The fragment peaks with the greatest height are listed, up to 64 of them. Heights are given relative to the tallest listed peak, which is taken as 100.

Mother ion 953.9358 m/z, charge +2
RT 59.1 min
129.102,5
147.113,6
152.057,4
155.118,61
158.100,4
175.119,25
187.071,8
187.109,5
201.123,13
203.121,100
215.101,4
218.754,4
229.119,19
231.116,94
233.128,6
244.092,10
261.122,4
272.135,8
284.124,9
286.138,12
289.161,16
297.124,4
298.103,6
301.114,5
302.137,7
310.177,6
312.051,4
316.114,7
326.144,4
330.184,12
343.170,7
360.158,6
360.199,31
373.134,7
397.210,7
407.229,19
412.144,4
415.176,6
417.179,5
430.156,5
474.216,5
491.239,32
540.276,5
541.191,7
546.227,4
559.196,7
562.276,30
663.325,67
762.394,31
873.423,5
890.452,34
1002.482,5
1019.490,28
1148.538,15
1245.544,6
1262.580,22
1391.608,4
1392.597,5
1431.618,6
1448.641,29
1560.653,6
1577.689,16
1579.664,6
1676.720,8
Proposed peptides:
#1 VMVEGENEEQVTAMANR (confidence 99%)
Monoisotopic mass: 1905.8561 Da
Precursor mass error: +0.5 ppm
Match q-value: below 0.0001
Organism: Proteus mirabilis
Precursor neutral mass: 1905.857 Da
Order taken from the database: V1-M2
Peaks accounted for: 175.119 is y1 | 187.071 is int. EG | 201.123 is int. VT | 203.121 is a2 | 229.119 is int. VE | 231.116 is b2 | 244.092 is int. EN | 272.135 is y2-NH3 | 286.138 is int. VEG | 289.161 is y2 | 298.103 is int. EGE-H2O | 301.114 is int. GEN | 316.114 is int. EGE | 330.184 is b3 | 343.170 is y3-NH3 | 360.158 is int. MVE | 360.199 is y3 | 373.134 is int. ENE | 417.179 is int. MVEG | 430.156 is int. EGEN | 474.216 is y4-NH3 | 491.239 is y4 | 562.276 is y5 | 663.325 is y6 | 762.394 is y7 | 873.423 is y8-NH3 | 890.452 is y8 | 1019.490 is y9 | 1148.538 is y10 | 1245.544 is y11-NH3 | 1262.580 is y11 | 1391.608 is y12 | 1431.618 is y13-NH3 | 1448.641 is y13 | 1560.653 is y14-NH3 | 1577.689 is y14

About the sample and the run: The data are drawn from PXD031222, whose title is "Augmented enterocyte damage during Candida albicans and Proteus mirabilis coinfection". The study covers Candida albicans and Proteus mirabilis HI4320. Conditions of this sample: strain: HI4320; medium: KBM cell culture medium; treatment: none (unconditioned medium); time: 5 h. Digested with trypsin. MS used: Q Exactive HF.